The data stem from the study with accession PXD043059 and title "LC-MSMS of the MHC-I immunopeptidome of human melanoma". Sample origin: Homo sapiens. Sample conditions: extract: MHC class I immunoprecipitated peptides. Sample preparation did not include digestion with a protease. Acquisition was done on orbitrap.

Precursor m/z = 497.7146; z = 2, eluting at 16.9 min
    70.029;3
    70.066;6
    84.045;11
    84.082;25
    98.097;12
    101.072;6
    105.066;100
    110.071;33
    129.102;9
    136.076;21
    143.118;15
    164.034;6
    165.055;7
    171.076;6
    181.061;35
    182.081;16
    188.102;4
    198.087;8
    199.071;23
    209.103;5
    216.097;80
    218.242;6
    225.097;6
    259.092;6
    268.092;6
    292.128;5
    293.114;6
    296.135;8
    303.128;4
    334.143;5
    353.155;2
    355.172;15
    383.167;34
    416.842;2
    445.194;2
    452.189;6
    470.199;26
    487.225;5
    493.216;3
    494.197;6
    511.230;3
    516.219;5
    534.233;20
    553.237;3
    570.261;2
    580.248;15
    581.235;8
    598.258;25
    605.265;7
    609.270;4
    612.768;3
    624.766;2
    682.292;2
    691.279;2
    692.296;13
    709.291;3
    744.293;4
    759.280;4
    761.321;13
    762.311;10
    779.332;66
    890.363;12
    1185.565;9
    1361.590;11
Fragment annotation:
182.081	y(1) +Y
534.233	y(4) +HSQ
605.265	y(5) +A
692.296	y(6) +S
779.332	y(7) +S
216.097	b(2) +SQ
303.128	b(3) +S
598.258	b(6) +SAH
292.128	y(2)-18
293.114	y(2)-17
516.219	y(4)-18
761.321	y(7)-18
762.311	y(7)-17
890.363	y(8)-17
445.194	y(8)-18^2+
198.087	b(2)-18
199.071	b(2)-17
580.248	b(6)-18
581.235	b(6)-17
334.143	b(7)-18^2+
188.102	a(2)
570.261	a(6)
209.103	int AH
225.097	int HS
296.135	int SAH
353.155	int HSQ
383.167	int SSAH
84.045	imm. Q-17
101.072	imm. Q
110.071	imm. H
136.076	imm. Y
Peptide candidates:
#1 SQSSAHSQY | firm
Modified residues: none | Elemental formula: C40H59N13O17 | Monoisotopic mass: 993.4152 Da | Precursor error: -0.5 ppm | Explained intensity: 57% | Bond coverage: 6 of 8 | Observed mass: 993.415 Da | Residues the ladder does not order: S1-Q2, S7-Q8